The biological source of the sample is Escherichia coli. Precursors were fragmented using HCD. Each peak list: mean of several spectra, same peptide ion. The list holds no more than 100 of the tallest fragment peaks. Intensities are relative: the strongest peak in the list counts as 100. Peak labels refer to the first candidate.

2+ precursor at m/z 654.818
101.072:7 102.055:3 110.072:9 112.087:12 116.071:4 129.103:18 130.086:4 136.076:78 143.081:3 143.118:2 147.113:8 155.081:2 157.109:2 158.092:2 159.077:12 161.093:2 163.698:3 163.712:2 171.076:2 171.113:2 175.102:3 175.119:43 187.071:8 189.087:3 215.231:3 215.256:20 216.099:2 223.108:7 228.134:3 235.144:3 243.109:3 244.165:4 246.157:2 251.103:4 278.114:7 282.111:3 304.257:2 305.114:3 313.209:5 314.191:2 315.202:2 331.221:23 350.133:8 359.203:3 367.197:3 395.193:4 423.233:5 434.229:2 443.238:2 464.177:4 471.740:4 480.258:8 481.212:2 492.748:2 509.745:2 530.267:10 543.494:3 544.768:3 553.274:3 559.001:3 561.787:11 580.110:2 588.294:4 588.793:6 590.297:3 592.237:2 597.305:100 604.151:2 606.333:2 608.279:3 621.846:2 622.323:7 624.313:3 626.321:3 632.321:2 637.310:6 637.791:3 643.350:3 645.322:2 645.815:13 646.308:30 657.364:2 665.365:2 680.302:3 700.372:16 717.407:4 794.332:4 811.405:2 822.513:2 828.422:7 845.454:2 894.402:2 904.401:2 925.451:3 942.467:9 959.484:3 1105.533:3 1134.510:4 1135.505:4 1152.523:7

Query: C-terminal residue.
R, arginine.

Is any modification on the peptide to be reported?
None.

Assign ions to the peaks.
101.072 immonium Q | 102.055 immonium E | 112.087 immonium R-NH3 | 136.076 immonium Y | 143.118 GL-CO internal | 157.109 y1-H2O | 158.092 y1-NH3 | 159.077 a2 | 171.113 GL internal | 175.119 y1 | 187.071 b2 | 243.109 NQ internal | 278.114 YN internal | 313.209 y2-H2O | 314.191 y2-NH3 | 331.221 y2 | 350.133 b3 | 359.203 y6 2+ | 423.233 y7 2+ | 443.238 y3-NH3 | 464.177 b4 | 471.740 y8-NH3 2+ | 480.258 y8 2+ | 530.267 y4-NH3 | 553.274 y9-NH3 2+ | 561.787 y9 2+ | 588.294 y10-H2O 2+ | 588.793 y10-NH3 2+ | 592.237 b5 | 597.305 y10 2+ | 643.350 y5-NH3 | 645.815 precursor-H2O 2+ | 646.308 precursor-NH3 2+ | 700.372 y6-NH3 | 717.407 y6 | 845.454 y7 | 942.467 y8-NH3 | 1105.533 y9-NH3 | 1134.510 b10 | 1135.505 b10 iso1

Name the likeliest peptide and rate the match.
DAYNQGLSERR
Assignment confidence: 0.99

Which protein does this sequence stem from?
Outer membrane protein A (ompA, P0A910), residues 267 to 277.

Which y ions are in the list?
y1, y2, y6, y7, y8, y9 and y10.

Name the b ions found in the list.
b2, b3, b4, b5 and b10.

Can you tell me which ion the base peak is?
Ion y10 2+ is the peak at m/z 597.305: the last 10 residues (AYNQGLSERR), charge 2+.